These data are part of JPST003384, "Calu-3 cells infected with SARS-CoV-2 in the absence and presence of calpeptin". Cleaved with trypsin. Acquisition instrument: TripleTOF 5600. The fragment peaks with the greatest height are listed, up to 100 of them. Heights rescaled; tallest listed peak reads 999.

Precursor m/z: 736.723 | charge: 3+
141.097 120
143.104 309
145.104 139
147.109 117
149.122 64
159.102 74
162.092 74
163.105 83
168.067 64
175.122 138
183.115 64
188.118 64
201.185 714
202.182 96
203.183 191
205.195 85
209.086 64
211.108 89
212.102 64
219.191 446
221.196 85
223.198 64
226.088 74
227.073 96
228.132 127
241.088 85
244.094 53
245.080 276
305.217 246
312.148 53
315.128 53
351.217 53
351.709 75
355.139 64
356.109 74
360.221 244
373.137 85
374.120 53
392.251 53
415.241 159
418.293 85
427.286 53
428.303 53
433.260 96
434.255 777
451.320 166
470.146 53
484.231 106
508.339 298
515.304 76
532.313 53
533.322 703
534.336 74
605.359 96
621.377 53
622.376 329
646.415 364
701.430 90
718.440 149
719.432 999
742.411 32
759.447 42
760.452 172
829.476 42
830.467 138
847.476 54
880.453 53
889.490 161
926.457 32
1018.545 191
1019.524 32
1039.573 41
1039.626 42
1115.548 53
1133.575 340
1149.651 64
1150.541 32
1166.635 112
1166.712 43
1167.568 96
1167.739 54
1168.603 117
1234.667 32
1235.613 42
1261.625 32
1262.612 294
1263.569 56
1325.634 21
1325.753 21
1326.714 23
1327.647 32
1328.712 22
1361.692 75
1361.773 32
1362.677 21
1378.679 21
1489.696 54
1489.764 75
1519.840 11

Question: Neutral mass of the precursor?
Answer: From (m/z − 1.00728) × 3 we get 2207.147 Da.

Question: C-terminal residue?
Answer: Lysine [K].

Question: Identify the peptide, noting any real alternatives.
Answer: [iTRAQ8plex]-EVLNEEDEVQPNGK[iTRAQ8plex]
Conf.: high, 99%

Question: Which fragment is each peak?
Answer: y1 at 451.320, y2 at 508.339, y3 at 622.376, y4 at 719.432, y4^2 at 360.221, b1 at 434.255, b2 at 533.322, b3 at 646.415, b4 at 760.452, b5 at 889.490, b6 at 1018.545, b7 at 1133.575, b8 at 1262.612, b9 at 1361.692, y3-NH3 at 605.359, y4-H2O at 701.430, y4-NH3^2 at 351.709, y5-NH3 at 830.467, b2-H2O at 515.304, b7-H2O at 1115.548, internal-PN at 212.102, internal-NE at 244.094, internal-EED-H2O at 356.109, internal-NEE at 373.137, internal-EED at 374.120

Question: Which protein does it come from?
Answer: Fatty acid CoA ligase Acsl3 (ACSL3, O95573), residues 109 to 122.